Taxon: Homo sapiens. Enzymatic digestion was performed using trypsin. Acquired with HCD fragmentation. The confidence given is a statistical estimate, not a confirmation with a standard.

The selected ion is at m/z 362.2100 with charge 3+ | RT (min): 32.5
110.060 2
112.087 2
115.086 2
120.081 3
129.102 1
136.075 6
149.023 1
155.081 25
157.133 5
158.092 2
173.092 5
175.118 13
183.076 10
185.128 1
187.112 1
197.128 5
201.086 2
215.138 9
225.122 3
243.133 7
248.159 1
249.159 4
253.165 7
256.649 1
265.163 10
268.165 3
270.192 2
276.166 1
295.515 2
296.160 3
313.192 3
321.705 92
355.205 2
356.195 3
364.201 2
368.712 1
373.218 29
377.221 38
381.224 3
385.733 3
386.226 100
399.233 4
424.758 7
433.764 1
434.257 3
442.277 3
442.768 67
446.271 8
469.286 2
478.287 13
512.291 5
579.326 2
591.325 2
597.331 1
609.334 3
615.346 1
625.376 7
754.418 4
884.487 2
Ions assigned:
175.118 y1
276.166 y2
373.218 y3
187.112 y3^2
265.163 y4^2
321.705 y5^2
386.226 y6^2
442.768 y7^2
295.515 y7^3
478.287 y8^2
201.086 b2
158.092 y1-17
355.205 y3-18
356.195 y3-17
512.291 y4-17
256.649 y4-17^2
625.376 y5-17
313.192 y5-17^2
754.418 y6-17
377.221 y6-18^2
433.764 y7-18^2
434.257 y7-17^2
469.286 y8-18^2
183.076 b2-18
296.160 b3-18
173.092 a2
157.133 int AL-28
185.128 int AL
215.138 int LQ[Deamidated]-28
243.133 int LQ[Deamidated]
270.192 int LR
399.233 int Q[Deamidated]LR
112.087 imm(R-17)
Top hit: EALQ[Deamidated]LRPTR (90%)
PTMs: deamidation on Q4
Monoisotopic mass: 1083.6037 Da
Error: +4.2 ppm
Matched intensity: 81%
Backbone bonds with an ion: 8 of 8
Taxon: Homo sapiens
Precursor neutral mass: 1083.608 Da